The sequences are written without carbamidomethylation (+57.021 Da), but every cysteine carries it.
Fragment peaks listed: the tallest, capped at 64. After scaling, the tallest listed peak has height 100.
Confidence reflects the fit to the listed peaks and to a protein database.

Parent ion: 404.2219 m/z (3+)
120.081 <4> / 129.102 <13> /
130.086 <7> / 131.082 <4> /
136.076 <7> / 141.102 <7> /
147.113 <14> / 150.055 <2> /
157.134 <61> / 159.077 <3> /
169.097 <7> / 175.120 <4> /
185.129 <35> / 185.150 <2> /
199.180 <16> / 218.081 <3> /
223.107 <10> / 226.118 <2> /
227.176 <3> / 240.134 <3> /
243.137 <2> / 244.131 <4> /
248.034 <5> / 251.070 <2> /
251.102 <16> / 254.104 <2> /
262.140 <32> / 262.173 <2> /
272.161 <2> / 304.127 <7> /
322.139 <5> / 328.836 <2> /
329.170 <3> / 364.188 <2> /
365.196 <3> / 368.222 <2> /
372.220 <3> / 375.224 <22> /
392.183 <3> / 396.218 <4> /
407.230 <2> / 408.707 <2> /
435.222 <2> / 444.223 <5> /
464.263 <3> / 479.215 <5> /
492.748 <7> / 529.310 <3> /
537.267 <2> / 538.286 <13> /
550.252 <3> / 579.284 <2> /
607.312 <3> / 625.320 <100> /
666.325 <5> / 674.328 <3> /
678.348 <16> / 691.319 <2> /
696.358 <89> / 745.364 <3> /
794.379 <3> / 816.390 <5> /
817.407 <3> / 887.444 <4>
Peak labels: imm F (120.081) | y1-H2O (129.102) | y1-NH3 (130.086) | y1 (147.113) | a2 (199.180) | b2 (227.176) | y9+++ (328.836) | y7++ (408.707) | y8-H2O++ (435.222) | y8++ (444.223) | y9++ (492.748) | y4 (537.267) | y5 (674.328) | y6 (745.364) | y7 (816.390) | y8 (887.444)
Peptide candidates:
#1 IIPAAAHENFK	90%
Elemental formula: C56H87N15O15
Mass error: -5.6 ppm
Intensity explained: 15%
Source protein: homogentisate 1,2-dioxygenase (AO090003000210, Q2ULZ3)
Position in protein: 70-80
Observed mass: 1209.644 Da
Order not fixed by the main ion series: E8-F10

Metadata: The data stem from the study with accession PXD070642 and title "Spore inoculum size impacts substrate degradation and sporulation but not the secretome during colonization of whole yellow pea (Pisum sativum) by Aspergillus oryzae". The study covers Lathyrus oleraceus and Aspergillus oryzae RIB40. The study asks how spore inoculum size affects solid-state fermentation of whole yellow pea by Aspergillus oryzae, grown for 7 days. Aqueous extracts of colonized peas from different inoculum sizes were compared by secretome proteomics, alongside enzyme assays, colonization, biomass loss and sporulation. Conditions of this sample: material: aqueous extract of colonized pea; time: 7 days; medium: whole yellow pea (solid-state fermentation). Digestion protease: trypsin. Run on Orbitrap Exploris 480.